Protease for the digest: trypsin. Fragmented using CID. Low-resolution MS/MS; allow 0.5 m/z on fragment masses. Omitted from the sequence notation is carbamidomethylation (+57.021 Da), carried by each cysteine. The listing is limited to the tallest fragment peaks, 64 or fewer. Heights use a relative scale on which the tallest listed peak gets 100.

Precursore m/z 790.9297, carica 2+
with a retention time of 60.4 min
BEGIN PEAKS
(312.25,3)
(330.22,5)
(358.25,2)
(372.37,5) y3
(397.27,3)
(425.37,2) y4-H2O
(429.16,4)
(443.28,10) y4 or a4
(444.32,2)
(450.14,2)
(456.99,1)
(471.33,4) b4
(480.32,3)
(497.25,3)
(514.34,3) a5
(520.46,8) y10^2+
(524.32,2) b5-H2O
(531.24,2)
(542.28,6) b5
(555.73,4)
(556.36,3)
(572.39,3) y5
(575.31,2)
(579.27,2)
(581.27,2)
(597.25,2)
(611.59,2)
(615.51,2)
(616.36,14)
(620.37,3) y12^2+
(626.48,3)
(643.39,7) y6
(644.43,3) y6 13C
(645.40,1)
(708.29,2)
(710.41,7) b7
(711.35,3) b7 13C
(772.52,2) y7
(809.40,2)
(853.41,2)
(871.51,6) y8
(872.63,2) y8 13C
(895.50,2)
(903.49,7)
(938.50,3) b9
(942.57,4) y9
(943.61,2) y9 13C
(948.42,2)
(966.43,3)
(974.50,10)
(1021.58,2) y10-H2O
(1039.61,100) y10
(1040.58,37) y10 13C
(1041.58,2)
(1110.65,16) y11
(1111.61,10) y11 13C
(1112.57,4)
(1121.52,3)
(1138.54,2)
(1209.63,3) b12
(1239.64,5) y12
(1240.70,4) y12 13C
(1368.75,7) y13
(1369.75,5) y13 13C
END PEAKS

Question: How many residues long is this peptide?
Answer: 15 residues long.

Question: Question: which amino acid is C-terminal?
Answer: Lysine, K.

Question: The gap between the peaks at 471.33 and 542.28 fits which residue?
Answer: The distance between the peaks is 70.95, which fits the residue mass of alanine (A), 71.04.

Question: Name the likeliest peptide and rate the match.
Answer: LVEEAPAVEAEAPKK (99%)

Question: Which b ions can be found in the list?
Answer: b4, b5, b7, b9 and b12.

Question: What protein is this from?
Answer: Uncharacterized protein (Bd0952, Q6MPA7, Bdellovibrio bacteriovorus), residues 110 to 124.

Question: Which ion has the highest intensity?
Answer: m/z 1039.61 = y10; the last 10 residues (PAVEAEAPKK), charge 1+.